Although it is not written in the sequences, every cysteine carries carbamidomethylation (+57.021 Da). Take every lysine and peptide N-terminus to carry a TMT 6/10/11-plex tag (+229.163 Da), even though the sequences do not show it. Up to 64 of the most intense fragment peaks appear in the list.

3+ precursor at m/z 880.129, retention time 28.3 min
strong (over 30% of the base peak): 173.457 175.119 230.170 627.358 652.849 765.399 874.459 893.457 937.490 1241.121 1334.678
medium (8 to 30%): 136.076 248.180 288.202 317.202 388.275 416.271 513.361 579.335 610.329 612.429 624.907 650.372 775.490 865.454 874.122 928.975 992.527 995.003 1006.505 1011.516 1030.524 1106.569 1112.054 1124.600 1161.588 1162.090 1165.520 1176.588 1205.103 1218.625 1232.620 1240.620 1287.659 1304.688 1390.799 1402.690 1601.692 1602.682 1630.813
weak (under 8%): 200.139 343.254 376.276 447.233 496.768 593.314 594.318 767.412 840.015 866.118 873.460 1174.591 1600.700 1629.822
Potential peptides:
* SVYADQVNIDYLMNRPQNLR | near certain
Cleavages seen: 12 of 19; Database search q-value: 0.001; Protein: A-kinase anchor protein 4 (AKAP4, Q5JQC9); Location: 157-176; Cleavage: one end was not made by the enzyme; Order not fixed by the main ion series: I9-D10, Y11-R15, P16-N18
What each peak is:
y1 +R	175.12
y2 +L	288.20
y5 +PQN	627.36
y10	1304.69
y10^2+	652.85
y14^2+	873.46
y15^2+ +Q	937.49
y16^2+ +D	995.00
y17^2+ +A	1030.52
y18^2+ +Y	1112.05
y19^2+ +V	1161.59
b1 +S	317.20
b2 +V	416.27
b3 +Y	579.34
b4 +A	650.37
b5 +D	765.40
b6 +Q	893.46
b7 +V	992.53
b8 +N	1106.57
b10 +ID	1334.68
b15^2+	1006.51
b19^2+	1232.62
y5-17	610.33
y8-17	1011.52
y9-17	1124.60
y10-17	1287.66
y11-17	1402.69
y13-17	1629.82
y15-17^2+	928.98
a2	388.28
parent-18^3+	874.12
parent-17^3+	874.46
Y immonium	136.08
cleaved tag	230.17
y19^2+ 13C	1162.09
y13-17 13C	1630.81

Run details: The sample comes from Homo sapiens. Recorded for this sample: material: sperm from semen; clinical group: normal. Enzyme: trypsin. The instrument in this experiment was Orbitrap Fusion; ions were fragmented by HCD.